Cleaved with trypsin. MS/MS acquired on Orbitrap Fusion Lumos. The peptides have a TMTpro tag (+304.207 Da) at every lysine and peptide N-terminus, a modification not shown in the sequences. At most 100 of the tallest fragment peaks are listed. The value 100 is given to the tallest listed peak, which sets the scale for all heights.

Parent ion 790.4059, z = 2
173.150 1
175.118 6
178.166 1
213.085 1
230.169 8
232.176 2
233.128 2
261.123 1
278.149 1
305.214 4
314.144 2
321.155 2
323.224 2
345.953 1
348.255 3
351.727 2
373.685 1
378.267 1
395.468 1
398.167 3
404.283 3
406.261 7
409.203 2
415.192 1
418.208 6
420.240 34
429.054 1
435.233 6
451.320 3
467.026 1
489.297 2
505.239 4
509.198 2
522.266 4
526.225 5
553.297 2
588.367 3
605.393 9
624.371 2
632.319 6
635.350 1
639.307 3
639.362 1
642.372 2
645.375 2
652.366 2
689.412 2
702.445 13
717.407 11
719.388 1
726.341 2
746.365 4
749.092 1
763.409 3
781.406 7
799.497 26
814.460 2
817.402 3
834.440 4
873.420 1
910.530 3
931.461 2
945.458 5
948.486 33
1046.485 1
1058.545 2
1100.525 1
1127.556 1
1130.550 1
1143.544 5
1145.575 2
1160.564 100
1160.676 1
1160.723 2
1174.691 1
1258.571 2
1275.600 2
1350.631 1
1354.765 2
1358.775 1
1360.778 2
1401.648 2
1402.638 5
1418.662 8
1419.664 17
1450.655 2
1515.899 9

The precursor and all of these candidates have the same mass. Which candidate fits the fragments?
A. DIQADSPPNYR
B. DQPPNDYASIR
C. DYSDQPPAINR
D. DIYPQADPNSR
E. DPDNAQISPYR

E. How many b and y ions match? 3 for A, 3 for B, 3 for C, 3 for D and 15 for E.

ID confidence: 99%
Interpreted peaks: 175.118 = y1; 435.233 = y3; 522.266 = y4; 635.350 = y5; 763.409 = y6; 834.440 = y7; 948.486 = y8; 1160.564 = y10; 420.240 = b1; 632.319 = b3; 746.365 = b4; 817.402 = b5; 945.458 = b6; 1058.545 = b7; 1145.575 = b8; 321.155 = y2-NH3; 418.208 = y3-NH3; 505.239 = y4-NH3; 931.461 = y8-NH3; 1046.485 = y9-NH3; 1143.544 = y10-NH3; 1127.556 = b8-H2O; 489.297 = a2; 781.406 = precursor-H2O²⁺; 213.085 = internal PD; 233.128 = internal PY-CO; 261.123 = internal PY; 314.144 = internal NAQ; 398.167 = internal PDNA; 526.225 = internal PDNAQ; 639.307 = internal PDNAQI; 305.214 = tag ion